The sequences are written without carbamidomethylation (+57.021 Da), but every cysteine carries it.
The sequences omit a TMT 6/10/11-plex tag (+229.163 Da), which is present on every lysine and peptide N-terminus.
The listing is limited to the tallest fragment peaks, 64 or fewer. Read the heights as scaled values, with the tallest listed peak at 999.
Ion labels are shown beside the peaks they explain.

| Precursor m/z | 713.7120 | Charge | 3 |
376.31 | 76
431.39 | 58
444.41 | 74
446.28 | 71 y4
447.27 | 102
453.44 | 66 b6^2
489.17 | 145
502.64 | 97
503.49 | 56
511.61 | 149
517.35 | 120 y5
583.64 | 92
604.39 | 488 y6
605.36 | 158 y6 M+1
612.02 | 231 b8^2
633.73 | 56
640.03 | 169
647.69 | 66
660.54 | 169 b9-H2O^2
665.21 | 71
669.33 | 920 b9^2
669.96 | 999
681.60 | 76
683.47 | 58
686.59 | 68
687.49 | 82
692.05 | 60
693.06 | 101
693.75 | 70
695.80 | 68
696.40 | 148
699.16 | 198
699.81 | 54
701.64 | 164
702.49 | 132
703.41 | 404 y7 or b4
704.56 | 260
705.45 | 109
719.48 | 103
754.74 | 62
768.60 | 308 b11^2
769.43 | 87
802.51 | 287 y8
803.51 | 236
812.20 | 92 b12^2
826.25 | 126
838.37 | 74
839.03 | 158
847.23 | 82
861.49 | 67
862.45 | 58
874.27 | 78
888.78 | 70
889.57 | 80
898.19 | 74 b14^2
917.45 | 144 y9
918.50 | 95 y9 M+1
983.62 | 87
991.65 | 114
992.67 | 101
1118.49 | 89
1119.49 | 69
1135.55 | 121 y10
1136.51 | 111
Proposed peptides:
#1 RDTTTTVW(diox)DVVSATVAR, probable, 90%
PTMs: dioxidation on W8; Calculated mass: 2138.1171 Da; Matched intensity: 40%; Cleavages seen: 8 of 16; Measured neutral mass: 2138.114 Da; Residues the ladder does not order: R1-T6, V15-R17

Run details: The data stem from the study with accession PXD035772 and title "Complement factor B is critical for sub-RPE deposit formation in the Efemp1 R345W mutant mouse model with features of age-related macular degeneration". The sample originates from Mus musculus. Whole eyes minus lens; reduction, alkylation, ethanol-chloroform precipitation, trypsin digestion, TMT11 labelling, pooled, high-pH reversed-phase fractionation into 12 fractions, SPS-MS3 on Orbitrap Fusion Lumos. The protease used was trypsin. The instrument was Orbitrap Fusion Lumos, and the fragmentation method was CID. Low-resolution MS/MS; allow 0.5 m/z on fragment masses.